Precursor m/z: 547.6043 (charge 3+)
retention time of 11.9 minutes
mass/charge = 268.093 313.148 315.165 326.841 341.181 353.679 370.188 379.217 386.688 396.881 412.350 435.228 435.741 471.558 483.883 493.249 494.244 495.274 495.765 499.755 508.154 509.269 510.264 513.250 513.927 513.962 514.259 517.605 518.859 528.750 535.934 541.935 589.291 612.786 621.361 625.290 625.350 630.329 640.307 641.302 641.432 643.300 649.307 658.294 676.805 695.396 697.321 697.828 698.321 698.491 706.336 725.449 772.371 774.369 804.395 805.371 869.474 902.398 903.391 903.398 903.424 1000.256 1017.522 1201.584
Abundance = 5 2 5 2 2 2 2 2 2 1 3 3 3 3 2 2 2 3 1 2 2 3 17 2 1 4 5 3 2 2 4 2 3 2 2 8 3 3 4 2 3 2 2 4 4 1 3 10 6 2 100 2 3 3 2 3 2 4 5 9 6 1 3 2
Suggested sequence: TKPREEQFN[+0.9840]STFR
Confidence: 40%
Neutral mass: 1639.791 Da
Fragment assignments: 510.264 y4+; 625.290 y5+; 313.148 y5++; 772.371 y6+; 386.688 y6++; 706.336 y11++; 513.927 y12+++; 435.228 b7++; 493.249 y4-NH3+; 649.307 y10-NH3++; 697.321 y11-H2O++; 697.828 y11-NH3++; 499.755 b8-H2O++; 541.935 prec-NH3+++; 640.307 internal-PREEQ

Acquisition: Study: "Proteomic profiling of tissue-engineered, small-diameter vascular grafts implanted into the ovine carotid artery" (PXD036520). The sample is from Ovis aries. Tissue homogenised in T-PER with protease inhibitors, acetone precipitation, urea, DTT/iodoacetamide, trypsin digestion, stage-tip desalting; label-free shotgun UHPLC-MS/MS on timsTOF Pro. Enzymatic digestion was performed using trypsin. Measured on timsTOF Pro.